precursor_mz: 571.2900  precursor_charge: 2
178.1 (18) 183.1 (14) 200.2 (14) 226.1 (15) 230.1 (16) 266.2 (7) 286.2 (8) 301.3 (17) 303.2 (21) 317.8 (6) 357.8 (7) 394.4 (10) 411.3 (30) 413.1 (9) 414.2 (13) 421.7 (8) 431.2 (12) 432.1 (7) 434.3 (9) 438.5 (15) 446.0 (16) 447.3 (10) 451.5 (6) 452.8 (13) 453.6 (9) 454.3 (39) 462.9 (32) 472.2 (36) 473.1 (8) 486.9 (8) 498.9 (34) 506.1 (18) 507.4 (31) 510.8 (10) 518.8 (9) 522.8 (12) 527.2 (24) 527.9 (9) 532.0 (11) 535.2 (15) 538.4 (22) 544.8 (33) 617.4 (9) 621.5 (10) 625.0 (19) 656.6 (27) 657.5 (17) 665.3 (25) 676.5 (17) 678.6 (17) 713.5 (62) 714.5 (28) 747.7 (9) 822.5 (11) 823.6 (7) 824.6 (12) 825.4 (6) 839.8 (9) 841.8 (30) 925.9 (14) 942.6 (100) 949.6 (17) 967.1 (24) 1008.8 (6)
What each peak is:
| m/z | ion |
|---|---|
| 303.2 | y2 +QR |
| 656.6 | y5 +PQQ |
| 713.5 | y6 +G |
| 841.8 | y7 +Q |
| 942.6 | y8 +T |
| 472.2 | y8^2 |
| 200.2 | b2 +AQ |
| 301.3 | b3 +T |
| 286.2 | y2-17 |
| 462.9 | y8-18^2 |
| 183.1 | b2-17 |
| 411.3 | b4-18 |
| 822.5 | b8-17 |
| 949.6 | b9-18 |
| 714.5 | y6+i |
Proposed sequence: AQTQGPQQQR (0.99)
Mods: none
Formula: C45H76N18O17
Monoisotopic mass: 1140.5636 Da
Mass error: +1.6 ppm
Intensity explained: 39%
Species: Bos taurus
Precursor neutral mass: 1140.565 Da
Order taken from the database: A1-Q2, P6-Q8, Q9-R10

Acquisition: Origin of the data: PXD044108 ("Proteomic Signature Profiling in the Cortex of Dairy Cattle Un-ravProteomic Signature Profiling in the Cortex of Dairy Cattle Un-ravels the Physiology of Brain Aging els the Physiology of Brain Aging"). Sample: Bos taurus. Enzyme used for proteolysis: trypsin. Recorded with CID fragmentation (instrument: LTQ Orbitrap). Fragment m/z values are accurate only to about 0.5.